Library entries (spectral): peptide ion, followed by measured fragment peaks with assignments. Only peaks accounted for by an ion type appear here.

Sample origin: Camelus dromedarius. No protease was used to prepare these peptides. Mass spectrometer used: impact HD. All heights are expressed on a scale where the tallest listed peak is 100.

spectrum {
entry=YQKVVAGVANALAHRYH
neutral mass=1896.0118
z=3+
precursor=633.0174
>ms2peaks
292.132  17 "b2";
306.656  1 "y4^2";
319.143  2 "y2";
342.175  2 "y5^2";
398.717  3 "y6^2";
403.200  2 "b3-17";
420.227  8 "b3";
434.238  2 "y7^2";
458.769  2 "b9^2";
475.244  5 "y3";
491.260  5 "y8^2";
501.281  3 "b4-18";
515.791  8 "b10^2";
519.296  22 "b4";
526.779  7 "y9^2";
535.974  31 "y15^3";
551.310  11 "b11^2";
576.312  1 "y10^2";
578.660  12 "y16^3";
604.821  16 "y11^2";
612.304  14 "y4";
618.364  8 "b5";
627.007  6 "prec-18^3";
627.340  24 "prec-17^3";
640.340  27 "y12^2";
683.342  20 "y5";
689.403  3 "b6";
689.875  61 "y13^2";
739.410  68 "y14^2";
746.422  3 "b7";
789.953  1 "b15^2";
796.427  11 "y6";
803.457  100 "y15^2";
845.495  4 "b8";
867.469  5 "y7";
871.480  8 "b16^2";
916.531  3 "b9";
981.509  4 "y8";
1052.547  2 "y9";
1101.613  3 "b11";
1214.702  2 "b12";
1460.786  2 "y14-17";
1588.890  5 "y15-17"
}
Probability correct: 99%